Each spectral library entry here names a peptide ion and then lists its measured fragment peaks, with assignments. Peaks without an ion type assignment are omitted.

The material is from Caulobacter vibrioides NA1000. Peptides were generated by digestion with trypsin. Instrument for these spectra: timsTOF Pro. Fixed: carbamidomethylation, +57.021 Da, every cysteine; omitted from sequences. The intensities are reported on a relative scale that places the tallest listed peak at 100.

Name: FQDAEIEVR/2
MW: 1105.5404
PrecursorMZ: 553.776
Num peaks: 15
257.157 6 y2-NH3
259.108 8 b2-NH3
274.185 17 y2
276.138 8 b2
316.114 10 int DAE
391.167 6 b3
403.229 19 y3
516.311 9 y4
627.353 9 y5-H2O
645.355 28 y5
716.384 50 y6
816.332 2 b7-NH3
831.415 100 y7
942.458 12 y8-NH3
959.492 7 y8
Assignment confidence: firm